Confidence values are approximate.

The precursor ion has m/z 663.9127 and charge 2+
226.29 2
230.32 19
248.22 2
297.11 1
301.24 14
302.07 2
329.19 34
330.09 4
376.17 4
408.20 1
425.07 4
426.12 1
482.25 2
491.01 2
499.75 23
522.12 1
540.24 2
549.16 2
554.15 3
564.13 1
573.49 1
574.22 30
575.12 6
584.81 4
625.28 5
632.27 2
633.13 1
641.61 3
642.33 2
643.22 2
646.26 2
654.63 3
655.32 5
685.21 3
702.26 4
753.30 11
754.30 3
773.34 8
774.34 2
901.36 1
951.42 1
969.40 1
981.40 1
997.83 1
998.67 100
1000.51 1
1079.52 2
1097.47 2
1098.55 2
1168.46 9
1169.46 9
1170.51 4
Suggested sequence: [+229.1629]-VPQAQPTK[+229.1629] (confident, 99%)
PTMs: a TMT 6/10/11-plex tag on the N-terminus and a TMT 6/10/11-plex tag on K8
Calculated monoisotopic mass: 1325.8073 Da
Intensity explained: 71%
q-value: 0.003
Protein: Double-stranded RNA-binding protein Staufen homolog 1 (STAU1, O95793)
Protein positions: 356-363
Protein's organism: Homo sapiens
Fragment annotation:
* 376.17 = y1
* 574.22 = y3
* 702.26 = y4
* 773.34 = y5
* 998.67 = y7
* 499.75 = y7++
* 329.19 = b1
* 554.15 = b3
* 625.28 = b4
* 753.30 = b5
* 951.42 = b7
* 685.21 = y4-NH3
* 301.24 = a1
* 575.12 = y3 isotope
* 754.30 = b5 isotope
* 774.34 = y5 isotope

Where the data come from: Sample source (organism): Homo sapiens. Conditions of this sample: strain: WM3918; material: melanoma cells; genotype: CRKL overexpression; extract: anti-V5 immunoprecipitation; multiplexed groups: V5-tagged CRKL bait (6 replicates) and untagged CRKL control (5 replicates). Proteins were digested with trypsin. MS/MS on Orbitrap Fusion Lumos, fragmentation by CID. The fragment scans are low resolution (about ±0.5 m/z).